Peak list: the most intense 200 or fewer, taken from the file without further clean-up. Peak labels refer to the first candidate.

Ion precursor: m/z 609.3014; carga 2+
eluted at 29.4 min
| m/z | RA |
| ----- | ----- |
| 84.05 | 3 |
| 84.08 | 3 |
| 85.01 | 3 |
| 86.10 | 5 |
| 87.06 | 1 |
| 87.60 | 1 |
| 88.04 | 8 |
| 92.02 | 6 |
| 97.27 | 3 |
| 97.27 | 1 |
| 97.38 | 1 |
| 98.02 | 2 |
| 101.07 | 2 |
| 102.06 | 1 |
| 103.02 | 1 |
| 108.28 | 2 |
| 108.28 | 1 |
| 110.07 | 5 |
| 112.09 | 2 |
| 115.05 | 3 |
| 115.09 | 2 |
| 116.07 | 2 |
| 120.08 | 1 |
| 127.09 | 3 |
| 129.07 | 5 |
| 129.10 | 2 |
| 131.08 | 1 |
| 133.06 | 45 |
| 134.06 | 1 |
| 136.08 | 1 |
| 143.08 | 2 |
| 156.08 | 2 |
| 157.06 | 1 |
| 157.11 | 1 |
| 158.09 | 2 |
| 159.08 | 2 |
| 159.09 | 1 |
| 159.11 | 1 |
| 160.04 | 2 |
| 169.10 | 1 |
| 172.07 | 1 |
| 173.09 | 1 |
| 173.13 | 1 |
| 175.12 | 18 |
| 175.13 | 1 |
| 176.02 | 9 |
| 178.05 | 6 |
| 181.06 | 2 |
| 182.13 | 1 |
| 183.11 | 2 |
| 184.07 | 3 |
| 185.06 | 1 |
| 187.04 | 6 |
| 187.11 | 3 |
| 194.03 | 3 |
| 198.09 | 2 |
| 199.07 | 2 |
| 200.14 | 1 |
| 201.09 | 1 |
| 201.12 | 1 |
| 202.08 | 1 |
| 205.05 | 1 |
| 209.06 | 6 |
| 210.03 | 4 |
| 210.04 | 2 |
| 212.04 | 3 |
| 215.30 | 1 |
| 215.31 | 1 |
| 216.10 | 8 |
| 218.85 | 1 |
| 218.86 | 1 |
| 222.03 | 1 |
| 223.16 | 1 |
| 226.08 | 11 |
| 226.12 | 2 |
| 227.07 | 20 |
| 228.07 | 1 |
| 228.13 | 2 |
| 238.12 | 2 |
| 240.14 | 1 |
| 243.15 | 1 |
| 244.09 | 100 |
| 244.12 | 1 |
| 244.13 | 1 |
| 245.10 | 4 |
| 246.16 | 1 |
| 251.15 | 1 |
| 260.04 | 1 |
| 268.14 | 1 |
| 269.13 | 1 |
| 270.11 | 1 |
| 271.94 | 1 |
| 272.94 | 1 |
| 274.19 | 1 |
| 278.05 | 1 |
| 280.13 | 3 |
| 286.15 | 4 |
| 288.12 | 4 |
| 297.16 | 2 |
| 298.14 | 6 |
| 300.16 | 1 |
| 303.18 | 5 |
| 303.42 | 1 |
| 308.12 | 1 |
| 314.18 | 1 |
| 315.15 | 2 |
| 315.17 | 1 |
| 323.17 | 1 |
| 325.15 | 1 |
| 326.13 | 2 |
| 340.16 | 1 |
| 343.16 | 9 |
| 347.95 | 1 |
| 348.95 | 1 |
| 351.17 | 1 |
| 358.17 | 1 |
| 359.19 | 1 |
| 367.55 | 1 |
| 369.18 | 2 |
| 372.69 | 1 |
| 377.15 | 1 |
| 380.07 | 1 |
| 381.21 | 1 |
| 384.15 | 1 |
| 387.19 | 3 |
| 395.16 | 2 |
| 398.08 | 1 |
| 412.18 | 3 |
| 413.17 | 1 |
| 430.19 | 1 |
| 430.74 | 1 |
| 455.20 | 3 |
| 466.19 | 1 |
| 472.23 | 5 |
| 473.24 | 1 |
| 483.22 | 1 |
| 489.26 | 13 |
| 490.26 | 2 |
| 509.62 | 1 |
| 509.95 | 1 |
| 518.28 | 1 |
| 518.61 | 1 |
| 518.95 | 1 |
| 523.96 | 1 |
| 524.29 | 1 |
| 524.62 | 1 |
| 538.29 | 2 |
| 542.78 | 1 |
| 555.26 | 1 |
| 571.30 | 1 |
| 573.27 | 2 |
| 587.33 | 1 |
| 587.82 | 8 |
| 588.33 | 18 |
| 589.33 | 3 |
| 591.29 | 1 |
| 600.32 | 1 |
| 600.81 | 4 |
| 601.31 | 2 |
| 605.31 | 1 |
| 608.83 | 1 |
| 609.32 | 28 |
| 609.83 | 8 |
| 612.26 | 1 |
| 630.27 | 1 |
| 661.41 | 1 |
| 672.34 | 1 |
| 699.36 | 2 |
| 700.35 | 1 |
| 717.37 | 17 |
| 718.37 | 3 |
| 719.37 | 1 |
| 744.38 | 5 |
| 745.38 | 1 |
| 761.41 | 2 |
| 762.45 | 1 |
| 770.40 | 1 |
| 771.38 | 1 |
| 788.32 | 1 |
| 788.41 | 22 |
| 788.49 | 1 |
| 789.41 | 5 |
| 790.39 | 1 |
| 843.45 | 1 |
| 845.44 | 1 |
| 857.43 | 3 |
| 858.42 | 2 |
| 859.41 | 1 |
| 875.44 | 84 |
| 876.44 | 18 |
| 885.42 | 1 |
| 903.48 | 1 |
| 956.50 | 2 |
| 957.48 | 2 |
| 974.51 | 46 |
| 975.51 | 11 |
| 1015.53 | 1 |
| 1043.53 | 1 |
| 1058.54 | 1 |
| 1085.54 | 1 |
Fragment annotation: 175.12 -> y(1) +R, 303.18 -> y(2) +Q, 489.26 -> y(3) +W, 588.33 -> y(4) +V, 717.37 -> y(5) +E, 788.41 -> y(6) +A, 875.44 -> y(7) +S, 974.51 -> y(8) +V, 244.09 -> b(2) +DQ, 343.16 -> b(3) +V, 430.19 -> b(4) +S, 630.27 -> b(6) +AE, 157.11 -> y(1)-18, 158.09 -> y(1)-17, 286.15 -> y(2)-17, 472.23 -> y(3)-17, 571.30 -> y(4)-17, 699.36 -> y(5)-18, 700.35 -> y(5)-17, 770.40 -> y(6)-18, 771.38 -> y(6)-17, 857.43 -> y(7)-18, 858.42 -> y(7)-17, 956.50 -> y(8)-18, 957.48 -> y(8)-17, 1085.54 -> y(9)-17, 542.78 -> y(9)-18^2, 226.08 -> b(2)-18, 227.07 -> b(2)-17, 325.15 -> b(3)-18, 326.13 -> b(3)-17, 412.18 -> b(4)-18, 413.17 -> b(4)-17, 483.22 -> b(5)-18, 612.26 -> b(6)-18, 88.04 -> a(1), 216.10 -> a(2), 315.17 -> a(3), 131.08 -> int SA-28, 159.08 -> int SA, 159.11 -> int VS-28, 169.10 -> int VS-18, 173.09 -> int AE-28, 187.11 -> int VS, 200.14 -> int QV-28, 201.09 -> int AE, 228.13 -> int QV, 270.11 -> int SAE-18, 288.12 -> int SAE, 300.16 -> int AEV, 315.15 -> int WQ, 387.19 -> int VSAE, 84.05 -> immonium E-18, 101.07 -> immonium Q, 102.06 -> immonium E, 112.09 -> immonium R-17, 159.09 -> immonium W, 228.07 -> b(2)-17 M+1, 245.10 -> b(2) M+1, 473.24 -> y(3)-17 M+1, 490.26 -> y(3) M+1, 589.33 -> y(4) M+1, 718.37 -> y(5) M+1, 719.37 -> y(5) M+2, 789.41 -> y(6) M+1, 859.41 -> y(7)-17 M+1, 876.44 -> y(7) M+1, 975.51 -> y(8) M+1
Putative peptide: DQVSAEVWQR, firm
PTMs: none | Explained intensity: 63% | Backbone bonds with an ion: 8 of 9 | Neutral mass: 1216.588 Da

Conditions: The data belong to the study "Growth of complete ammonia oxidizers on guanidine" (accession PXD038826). The analysed material came from Candidatus Nitrospira inopinata. Digest: trypsin. The spectra come from Q Exactive HF, and fragmentation was by HCD.